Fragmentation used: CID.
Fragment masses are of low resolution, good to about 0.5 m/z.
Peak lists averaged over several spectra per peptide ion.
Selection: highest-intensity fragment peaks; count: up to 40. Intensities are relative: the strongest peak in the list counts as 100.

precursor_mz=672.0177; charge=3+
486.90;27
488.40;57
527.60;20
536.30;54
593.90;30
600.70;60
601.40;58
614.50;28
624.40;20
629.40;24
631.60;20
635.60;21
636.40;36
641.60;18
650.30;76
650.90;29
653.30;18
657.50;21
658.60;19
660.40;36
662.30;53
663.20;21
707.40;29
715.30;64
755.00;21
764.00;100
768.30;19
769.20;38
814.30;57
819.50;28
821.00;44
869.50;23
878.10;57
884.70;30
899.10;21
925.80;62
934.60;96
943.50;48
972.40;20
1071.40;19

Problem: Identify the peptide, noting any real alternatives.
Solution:
- IRENDAC[+57.0215]LVEVNLNNIK (near certain)

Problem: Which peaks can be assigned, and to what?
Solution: {"b13²⁺": 764.00, "b16²⁺": 934.60, "b11²⁺": 650.30, "y6": 715.30, "b10²⁺": 600.70, "y5": 601.40, "y7": 814.30, "y4": 488.40, "b15²⁺": 878.10, "b9²⁺": 536.30, "y8": 943.50, "b14²⁺": 821.00, "b12²⁺": 707.40, "b8²⁺": 486.90, "b13-H2O²⁺": 755.00, "b8": 972.40, "b9": 1071.40}

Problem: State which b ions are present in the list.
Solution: b8, b9, b10, b11, b12, b13, b14, b15 and b16.